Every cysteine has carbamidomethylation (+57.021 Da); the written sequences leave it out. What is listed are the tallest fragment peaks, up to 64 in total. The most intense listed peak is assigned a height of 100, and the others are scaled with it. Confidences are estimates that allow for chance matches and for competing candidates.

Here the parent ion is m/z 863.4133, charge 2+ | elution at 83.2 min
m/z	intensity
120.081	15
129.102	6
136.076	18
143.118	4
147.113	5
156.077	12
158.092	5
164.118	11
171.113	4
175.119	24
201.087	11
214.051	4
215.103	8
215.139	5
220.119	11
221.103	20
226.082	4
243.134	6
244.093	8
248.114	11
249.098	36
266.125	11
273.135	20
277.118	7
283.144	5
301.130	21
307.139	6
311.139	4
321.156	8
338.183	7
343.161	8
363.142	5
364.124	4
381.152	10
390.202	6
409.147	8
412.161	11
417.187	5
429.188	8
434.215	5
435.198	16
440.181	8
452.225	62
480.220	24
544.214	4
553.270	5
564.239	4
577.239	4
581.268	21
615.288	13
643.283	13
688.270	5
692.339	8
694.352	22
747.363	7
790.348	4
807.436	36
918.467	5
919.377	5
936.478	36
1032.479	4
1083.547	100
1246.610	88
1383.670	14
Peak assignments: y1 at 175.119; y2 at 338.183; y3 at 452.225; y4 at 581.268; y5 at 694.352; y6 at 807.436; y7 at 936.478; y8 at 1083.547; y9 at 1246.610; y10 at 1383.670; y10++ at 692.339; b2 at 215.103; b3 at 343.161; b4 at 480.220; b5 at 643.283; b6 at 790.348; b8 at 1032.479; y1-NH3 at 158.092; y2-NH3 at 321.156; y3-H2O at 434.215; y3-NH3 at 435.198; y4-NH3 at 564.239; y7-H2O at 918.467; y11-H2O++ at 747.363; a5 at 615.288; internal-EL-CO at 215.139; internal-EL at 243.134; internal-DQ at 244.093; internal-QH at 266.125; internal-HY-CO at 273.135; internal-FE at 277.118; internal-YF-CO at 283.144; internal-HY at 301.130; internal-YF at 311.139; internal-DQH at 381.152; internal-FEL at 390.202; internal-QHY at 429.188; internal-YFE at 440.181; internal-DQHY at 544.214; internal-YFEL at 553.270; internal-HYFE at 577.239; immonium F at 120.081; immonium Y at 136.076
Match: VDQHYFELIENYR (99%)
Formula: C79H112N20O24
Calculated mass: 1724.8158 Da
Intensity explained: 79%
Bonds covered: 11 of 12
Residues whose order the peaks leave open: V1-D2

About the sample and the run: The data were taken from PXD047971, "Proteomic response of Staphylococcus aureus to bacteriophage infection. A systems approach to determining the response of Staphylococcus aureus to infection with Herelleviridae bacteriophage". Taxonomy: Staphylococcus aureus. Experimental condition: strain: SA191REV (sequence type 239); material: cells; medium: LB. Digestion: trypsin. Analysis was carried out on Q Exactive HF.